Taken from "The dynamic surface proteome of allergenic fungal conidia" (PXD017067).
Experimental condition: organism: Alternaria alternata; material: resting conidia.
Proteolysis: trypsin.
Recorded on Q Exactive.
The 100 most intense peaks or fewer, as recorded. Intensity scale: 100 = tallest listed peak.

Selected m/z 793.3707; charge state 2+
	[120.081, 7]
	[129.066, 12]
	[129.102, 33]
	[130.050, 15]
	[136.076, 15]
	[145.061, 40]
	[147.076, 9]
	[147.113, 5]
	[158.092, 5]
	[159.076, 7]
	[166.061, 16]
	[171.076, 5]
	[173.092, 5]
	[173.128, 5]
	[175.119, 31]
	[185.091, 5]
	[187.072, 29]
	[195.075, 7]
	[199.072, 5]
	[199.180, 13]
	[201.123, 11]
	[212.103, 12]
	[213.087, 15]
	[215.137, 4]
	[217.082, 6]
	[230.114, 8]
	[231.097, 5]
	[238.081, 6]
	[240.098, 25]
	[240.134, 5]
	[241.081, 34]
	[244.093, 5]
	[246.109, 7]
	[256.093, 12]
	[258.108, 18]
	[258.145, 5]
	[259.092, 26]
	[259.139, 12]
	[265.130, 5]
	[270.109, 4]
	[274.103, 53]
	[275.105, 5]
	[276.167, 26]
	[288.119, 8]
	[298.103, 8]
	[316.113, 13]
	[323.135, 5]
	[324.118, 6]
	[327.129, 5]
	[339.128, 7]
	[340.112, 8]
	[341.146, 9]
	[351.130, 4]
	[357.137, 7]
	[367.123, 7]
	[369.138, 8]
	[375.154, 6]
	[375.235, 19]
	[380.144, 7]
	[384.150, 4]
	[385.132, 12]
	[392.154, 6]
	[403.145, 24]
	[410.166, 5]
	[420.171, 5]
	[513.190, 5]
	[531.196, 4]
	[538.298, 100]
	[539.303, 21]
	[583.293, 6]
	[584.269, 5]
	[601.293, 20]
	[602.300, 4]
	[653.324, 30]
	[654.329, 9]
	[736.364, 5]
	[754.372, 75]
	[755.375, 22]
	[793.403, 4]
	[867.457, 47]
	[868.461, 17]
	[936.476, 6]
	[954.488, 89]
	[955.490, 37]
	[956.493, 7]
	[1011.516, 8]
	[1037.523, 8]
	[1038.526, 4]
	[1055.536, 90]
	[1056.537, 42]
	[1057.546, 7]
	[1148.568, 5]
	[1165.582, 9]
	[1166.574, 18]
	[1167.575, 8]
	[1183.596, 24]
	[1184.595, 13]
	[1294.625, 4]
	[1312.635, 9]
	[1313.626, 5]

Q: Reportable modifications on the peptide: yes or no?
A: No, there is none to report.

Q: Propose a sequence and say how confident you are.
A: {"SGEEQTSLTDYVTR": "99%"}

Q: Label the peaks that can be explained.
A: 136.08 immonium Y, 145.06 b2, 158.09 y1-NH3, 159.08 GE-CO internal, 173.13 SL-CO internal, 175.12 y1, 187.07 GE internal, 199.07 TD-H2O internal, 201.12 SL internal, 212.10 QT-H2O internal, 215.14 LT internal, 217.08 TD internal, 230.11 QT internal, 231.10 EE-CO internal, 240.10 EQ-H2O internal, 241.08 EE-H2O internal, 246.11 a3, 256.09 b3-H2O, 258.11 EQ internal, 259.09 EE internal, 259.14 y2-NH3, 274.10 b3, 275.11 b3 13C, 276.17 y2, 298.10 GEE-H2O internal, 316.11 GEE internal, 375.24 y3, 380.14 TDY internal, 385.13 b4-H2O, 403.15 b4, 513.19 b5-H2O, 538.30 y4, 539.30 y4 13C, 583.29 y10-H2O^2, 653.32 y5, 654.33 y5 13C, 736.36 y6-H2O, 754.37 y6, 755.38 y6 13C, 867.46 y7, 868.46 y7 13C, 936.48 y8-H2O, 954.49 y8, 955.49 y8 13C, 956.49 y8 13C2, 1037.52 y9-H2O, 1038.53 y9-H2O 13C, 1055.54 y9, 1056.54 y9 13C, 1057.55 y9 13C2, 1165.58 y10-H2O, 1166.57 y10-NH3, 1167.58 y10-NH3 13C, 1183.60 y10, 1184.60 y10 13C, 1294.63 y11-H2O, 1312.64 y11

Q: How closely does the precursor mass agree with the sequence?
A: The computed m/z is 793.3706; the error is therefore +0.1 ppm.